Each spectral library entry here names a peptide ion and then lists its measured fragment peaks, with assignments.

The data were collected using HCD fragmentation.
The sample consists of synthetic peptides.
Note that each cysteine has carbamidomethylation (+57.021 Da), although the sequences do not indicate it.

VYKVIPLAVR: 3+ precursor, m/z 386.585
115.087, int 6
120.081, int 25
129.102, int 45
130.086, int 9
136.076, int 14 = imm(Y)
143.118, int 8 = int(AV-28)
147.113, int 17
157.133, int 4 = int(LA-28)
158.092, int 3 = y1-17
171.113, int 4 = int(AV)
173.129, int 2
175.119, int 20 = y1
183.149, int 13 = int(IP-28)
185.128, int 3 = int(LA)
185.166, int 6 = int(VI-28)
197.165, int 4
199.180, int 3
201.123, int 3
204.134, int 4
211.145, int 8 = int(IP)
213.159, int 4 = int(VI)
223.107, int 4
235.144, int 16 = a2
237.135, int 6
256.165, int 4
257.161, int 6 = y2-17
260.197, int 6
263.139, int 6 = b2
274.187, int 15 = y2
278.184, int 50 = y5(2+)
280.185, int 6
282.183, int 2 = int(PLA)
288.199, int 32
292.166, int 15 = int(YK)
294.181, int 6
298.155, int 3
300.192, int 3
300.695, int 5
301.192, int 7
310.187, int 3
313.259, int 10
328.200, int 4 = y3-17
335.224, int 5
336.725, int 30
341.257, int 7 = int(KVI)
343.202, int 2
345.224, int 100 = y3
350.221, int 7
353.217, int 2
358.175, int 5
369.249, int 3
373.225, int 5 = b3-18
377.250, int 3
391.232, int 15 = b3
417.218, int 3
419.231, int 3
438.310, int 3 = int(KVIP)
448.308, int 6 = y8(2+)
449.295, int 3
458.309, int 58 = y4
460.303, int 2
466.298, int 3
466.773, int 2
468.297, int 3
472.293, int 6 = b4-18
476.322, int 17
486.307, int 2
488.285, int 9
490.303, int 28 = b4
494.799, int 4
504.319, int 11 = int(YKVI)
505.315, int 3
512.323, int 6
513.304, int 6
513.798, int 17
516.286, int 3
522.309, int 5
529.842, int 3 = y9(2+)
530.341, int 3 = y9(2+) isotope
532.321, int 11
538.339, int 3 = y5-17
550.336, int 5
555.361, int 96 = y5
558.375, int 3
559.266, int 3
575.395, int 3 = a5
584.349, int 12
587.356, int 15
597.415, int 6
599.381, int 4
600.379, int 4
601.375, int 10
602.367, int 5
603.388, int 19 = b5
625.403, int 10
668.443, int 13 = y6
669.455, int 3
671.448, int 6
700.439, int 7 = b6
767.515, int 20 = y7
Match confidence: high, 99%

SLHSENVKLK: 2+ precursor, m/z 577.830
102.054, int 2 = imm(E)
110.071, int 34 = imm(H)
120.080, int 5
129.102, int 67 = y1-18
130.087, int 18 = y1-17
136.075, int 8
138.066, int 3
147.113, int 32 = y1
173.129, int 24 = a2
175.119, int 11
179.048, int 13
181.097, int 2
186.124, int 2
197.164, int 3
201.123, int 7 = b2
225.099, int 8 = int(HS)
240.134, int 3
242.186, int 7 = y2-18
251.149, int 4 = int(LH)
258.146, int 4
260.197, int 26 = y2
275.206, int 2
279.144, int 2
286.139, int 17
290.163, int 2
292.133, int 5
320.172, int 16 = b3-18
331.126, int 5 = int(SEN)
338.182, int 30 = b3
353.219, int 5
371.229, int 12
373.210, int 2
388.292, int 10 = y3
390.722, int 3
395.712, int 8
399.223, int 5
402.199, int 4
404.720, int 9
413.722, int 2
425.216, int 6 = b4
430.194, int 6 = int(SENV)
459.759, int 2
464.180, int 7
468.183, int 3 = int(HSEN)
468.767, int 30 = y8-18(2+)
469.263, int 11 = y8-17(2+)
477.772, int 100 = y8(2+)
493.212, int 2
495.770, int 5 = b9-18(2+)
504.773, int 9 = b9(2+)
513.776, int 2
523.769, int 4
525.309, int 2 = y9-18(2+)
534.316, int 5 = y9(2+)
535.771, int 2
536.261, int 3
545.305, int 2
545.779, int 2
546.317, int 2
549.291, int 3
551.304, int 6
554.261, int 6 = b5
555.820, int 3
558.292, int 2
559.277, int 3
567.251, int 10
568.268, int 5
568.833, int 17 = p-18(2+)
569.286, int 6
569.317, int 7 = p-17(2+)
601.407, int 5 = y5
650.305, int 2
653.365, int 6
658.440, int 2
668.300, int 10 = b6
671.370, int 9
673.295, int 2
678.331, int 2
695.350, int 6
712.449, int 2
722.354, int 2
730.456, int 11 = y6
739.379, int 4 = a7
749.362, int 5 = b7-18
767.371, int 22 = b7
781.440, int 3
790.429, int 7
808.432, int 5
817.480, int 54 = y7
819.417, int 2
877.451, int 2 = b8-18
878.443, int 2 = b8-17
894.452, int 2
895.467, int 6 = b8
954.535, int 17 = y8
990.530, int 4 = b9-18
999.493, int 2
1008.539, int 4 = b9
1025.508, int 3
1026.555, int 2
Match confidence: high, 99%

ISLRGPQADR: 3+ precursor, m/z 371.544
110.071, int 5
112.087, int 5 = imm(R-17)
113.071, int 1
115.087, int 3
116.071, int 2
120.081, int 9
129.102, int 18
130.087, int 3
136.076, int 4
141.103, int 2
143.118, int 1
147.113, int 3
155.118, int 1
157.108, int 1 = y1-18
158.093, int 5 = y1-17
169.097, int 2
173.128, int 18 = a2
175.119, int 37 = y1
183.149, int 4
189.087, int 2
201.124, int 6 = b2
211.145, int 2
223.156, int 2
226.118, int 2 = int(PQ)
226.155, int 2
240.135, int 2
244.166, int 4
253.164, int 3
270.192, int 1 = int(LR)
272.171, int 2
273.119, int 2 = y2-17
290.147, int 1 = y2
310.684, int 2
340.197, int 1
344.156, int 1 = y3-17
345.224, int 1
345.887, int 3
357.224, int 6 = int(SLR)
361.183, int 4 = y3
388.232, int 1
391.698, int 3 = y7-17(2+)
397.218, int 1
400.210, int 4 = y7(2+)
408.724, int 1
414.246, int 2 = int(SLRG)
420.255, int 3
439.240, int 1 = int(RGPQ)
439.565, int 2
440.236, int 2
442.245, int 3
448.242, int 3 = y8-17(2+)
448.757, int 2
454.277, int 1
456.754, int 22 = y8(2+)
461.247, int 1 = b9-17(2+)
467.746, int 1
482.752, int 2
485.270, int 2
489.243, int 2 = y4
491.266, int 4 = y9-18(2+)
491.761, int 6 = y9-17(2+)
499.281, int 1
500.270, int 100 = y9(2+)
505.262, int 3
525.268, int 1
531.286, int 2
541.305, int 2
573.349, int 3
579.291, int 1
586.297, int 5 = y5
608.282, int 1
611.359, int 2
625.308, int 1 = y6-18
626.291, int 2 = y6-17
629.355, int 2
638.347, int 1
639.356, int 4
643.316, int 18 = y6
644.381, int 3
682.400, int 2
688.336, int 1
710.393, int 3
738.392, int 3
742.444, int 1
753.430, int 2
757.407, int 1
782.392, int 8 = y7-17
808.397, int 1
825.422, int 15
843.425, int 3
Match confidence: high, 99%

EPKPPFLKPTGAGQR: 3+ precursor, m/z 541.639
102.055, int 3 = a1
120.081, int 3 = imm(F)
129.102, int 75
136.076, int 2
147.112, int 2
155.082, int 4
169.134, int 9
171.113, int 3
173.092, int 11
175.120, int 4 = y1
181.097, int 4
185.093, int 2
197.128, int 4
199.107, int 5 = a2
200.103, int 2
201.087, int 3
209.093, int 3 = b2-18
215.141, int 2
226.155, int 5 = int(PK)
233.129, int 3
242.186, int 5 = int(LK)
244.129, int 5
245.129, int 3 = int(PF)
298.177, int 3
327.169, int 2 = int(PTGA)
335.135, int 2
337.187, int 2 = b3-18
342.180, int 4 = int(PPF)
343.682, int 46 = y7(2+)
358.213, int 2 = int(PFL)
406.173, int 3
407.732, int 7 = y8(2+)
417.576, int 2
423.577, int 9 = y12(3+)
425.252, int 2
427.271, int 3
431.237, int 2 = y4
434.241, int 3 = b4-18
436.195, int 2
455.265, int 9 = y9-18(2+)
466.276, int 3 = y13(3+)
470.278, int 7 = int(KPPF)
488.256, int 16 = y5
498.627, int 4 = y14(3+)
508.800, int 4 = b9-18(2+)
529.633, int 4
529.966, int 9
530.294, int 3
531.293, int 3 = b5-18
532.240, int 4
535.635, int 44 = p-18(3+)
538.339, int 6
538.986, int 2
583.362, int 19 = int(PPFLK)
584.183, int 2
586.334, int 12 = y11(2+)
589.304, int 17 = y6
599.288, int 3
621.309, int 2
625.845, int 3 = y12-18(2+)
634.860, int 52 = y12(2+)
643.346, int 2
647.340, int 2
650.359, int 4
668.351, int 5 = y7-18
669.341, int 4 = y7-17
671.211, int 3
678.361, int 15 = b6-18
683.352, int 8
686.357, int 100 = y7
698.905, int 3 = y13(2+)
710.849, int 5
711.345, int 12
716.360, int 2
720.377, int 2
738.360, int 2
747.451, int 3
763.451, int 8
766.373, int 2
775.872, int 4
784.296, int 3
791.445, int 33 = b7-18
803.379, int 3
808.474, int 2
809.454, int 2 = b7
814.453, int 6 = y8
822.401, int 2
868.454, int 4
883.444, int 6
885.342, int 12
919.534, int 11 = b8-18
920.553, int 3
927.522, int 2 = y9
966.440, int 2
984.429, int 3
997.495, int 2
1068.545, int 2
1074.592, int 2 = y10
1332.257, int 2
1539.385, int 2
Match confidence: high, 99%